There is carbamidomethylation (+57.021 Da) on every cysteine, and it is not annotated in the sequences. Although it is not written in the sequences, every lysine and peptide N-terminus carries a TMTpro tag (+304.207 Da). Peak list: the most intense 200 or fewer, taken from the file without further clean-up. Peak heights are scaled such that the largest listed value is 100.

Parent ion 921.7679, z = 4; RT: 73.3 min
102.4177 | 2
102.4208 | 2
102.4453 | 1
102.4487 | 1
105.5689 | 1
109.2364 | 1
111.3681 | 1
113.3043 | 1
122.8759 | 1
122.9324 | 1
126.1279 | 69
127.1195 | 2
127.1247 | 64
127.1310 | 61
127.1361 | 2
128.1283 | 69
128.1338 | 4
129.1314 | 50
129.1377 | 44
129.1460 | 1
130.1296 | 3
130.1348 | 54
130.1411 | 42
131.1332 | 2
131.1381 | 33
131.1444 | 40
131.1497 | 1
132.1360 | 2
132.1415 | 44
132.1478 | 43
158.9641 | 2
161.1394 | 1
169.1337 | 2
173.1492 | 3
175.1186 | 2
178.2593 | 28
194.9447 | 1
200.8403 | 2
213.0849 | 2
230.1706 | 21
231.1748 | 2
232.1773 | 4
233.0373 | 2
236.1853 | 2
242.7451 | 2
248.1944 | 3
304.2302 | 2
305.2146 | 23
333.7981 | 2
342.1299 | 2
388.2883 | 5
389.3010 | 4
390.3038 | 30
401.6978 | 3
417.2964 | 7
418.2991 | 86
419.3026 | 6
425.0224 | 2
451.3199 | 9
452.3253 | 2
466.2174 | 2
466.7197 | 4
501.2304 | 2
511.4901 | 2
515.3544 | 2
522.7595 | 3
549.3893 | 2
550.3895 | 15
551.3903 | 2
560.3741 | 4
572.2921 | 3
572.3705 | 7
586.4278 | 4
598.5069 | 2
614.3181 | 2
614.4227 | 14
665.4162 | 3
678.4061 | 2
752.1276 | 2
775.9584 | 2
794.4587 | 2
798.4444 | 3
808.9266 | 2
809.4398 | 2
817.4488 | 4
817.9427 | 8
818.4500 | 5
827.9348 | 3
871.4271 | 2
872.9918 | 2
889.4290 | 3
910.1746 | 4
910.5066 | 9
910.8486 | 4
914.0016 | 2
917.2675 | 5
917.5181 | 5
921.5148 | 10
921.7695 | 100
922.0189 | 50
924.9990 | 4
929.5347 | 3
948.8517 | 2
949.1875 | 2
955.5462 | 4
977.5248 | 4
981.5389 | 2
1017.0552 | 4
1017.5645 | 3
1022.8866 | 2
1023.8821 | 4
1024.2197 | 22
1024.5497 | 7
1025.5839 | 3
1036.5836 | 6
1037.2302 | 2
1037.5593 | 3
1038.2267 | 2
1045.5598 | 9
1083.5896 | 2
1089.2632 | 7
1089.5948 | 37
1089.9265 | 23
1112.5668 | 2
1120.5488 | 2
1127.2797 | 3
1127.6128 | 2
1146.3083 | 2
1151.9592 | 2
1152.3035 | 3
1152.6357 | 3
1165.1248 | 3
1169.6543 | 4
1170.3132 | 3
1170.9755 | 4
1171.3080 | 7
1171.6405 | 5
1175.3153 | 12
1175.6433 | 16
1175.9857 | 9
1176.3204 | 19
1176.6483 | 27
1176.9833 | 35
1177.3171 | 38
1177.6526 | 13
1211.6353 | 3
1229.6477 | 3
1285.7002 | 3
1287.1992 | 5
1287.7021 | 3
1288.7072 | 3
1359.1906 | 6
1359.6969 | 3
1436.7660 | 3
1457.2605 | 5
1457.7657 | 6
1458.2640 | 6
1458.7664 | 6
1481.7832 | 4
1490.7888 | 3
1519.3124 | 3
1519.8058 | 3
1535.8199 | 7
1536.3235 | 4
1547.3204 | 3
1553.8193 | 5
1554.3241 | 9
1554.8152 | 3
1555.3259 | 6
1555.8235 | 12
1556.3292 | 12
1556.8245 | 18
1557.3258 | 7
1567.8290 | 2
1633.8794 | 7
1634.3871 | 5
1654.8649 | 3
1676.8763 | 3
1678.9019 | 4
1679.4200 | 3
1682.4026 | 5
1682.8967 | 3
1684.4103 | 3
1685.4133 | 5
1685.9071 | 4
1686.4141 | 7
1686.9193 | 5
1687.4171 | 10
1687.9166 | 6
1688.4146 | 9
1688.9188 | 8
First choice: IPVPEDKYTALVDQEEKEDVK and a sodium ion in place of a proton (+21.982 Da), position not fixed by the fragments
Reliability: probable
Protein: ATP synthase peripheral stalk subunit d, mitochondrial (Atp5pd, Q9DCX2) | Location: 79-99 | Taxon: Mus musculus | Observed mass: 3683.042 Da
Fragment annotation:
126.1279 → tag reporter
127.1195 → tag reporter
127.1247 → tag reporter
127.1310 → tag reporter
127.1361 → tag reporter
128.1283 → tag reporter
128.1338 → tag reporter
129.1314 → tag reporter
129.1377 → tag reporter
130.1296 → tag reporter
130.1348 → tag reporter
130.1411 → tag reporter
131.1332 → tag reporter
131.1381 → tag reporter
131.1444 → tag reporter
131.1497 → tag reporter
132.1360 → tag reporter
132.1415 → tag reporter
132.1478 → tag reporter
305.2146 → whole tag
342.1299 → internal-PED
390.3038 → a1+
418.2991 → b1+
419.3026 → b1+ isotope
451.3199 → y1+
452.3253 → y1+ isotope
515.3544 → b2+
550.3895 → y2+
551.3903 → y2+ isotope
586.4278 → a3+
614.4227 → b3+
665.4162 → y3+
678.4061 → y6++
775.9584 → b8++
794.4587 → y4+
809.4398 → y8-NH3++
817.4488 → y20++++
817.9427 → y8++
818.4500 → y8++ isotope
910.5066 → y15+++
910.8486 → y15+++ isotope
917.2675 → precursor-H2O++++
917.5181 → precursor-NH3++++
921.7695 → precursor++++
922.0189 → precursor++++ isotope
924.9990 → y10++
948.8517 → y16+++
949.1875 → y16+++ isotope
955.5462 → b6+
981.5389 → y11++
1017.0552 → y12++
1017.5645 → y12++ isotope
1024.2197 → y18+++
1024.5497 → y18+++ isotope
1025.5839 → b13++
1045.5598 → b19+++
1089.5948 → y20+++
1089.9265 → y20+++ isotope
1165.1248 → b15++
1229.6477 → b16++
1535.8199 → y18++
1536.3235 → y18++ isotope
1567.8290 → b19++
1633.8794 → y20++
1634.3871 → y20++ isotope

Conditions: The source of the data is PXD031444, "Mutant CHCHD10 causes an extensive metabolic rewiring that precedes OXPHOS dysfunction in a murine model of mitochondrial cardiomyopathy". Species: Mus musculus. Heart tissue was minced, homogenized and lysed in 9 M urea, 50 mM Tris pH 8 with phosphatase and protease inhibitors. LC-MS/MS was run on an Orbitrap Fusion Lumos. The sample: material: heart. The proteins underwent trypsin digestion. For these measurements the instrument was Orbitrap Fusion Lumos and fragmentation was done by HCD.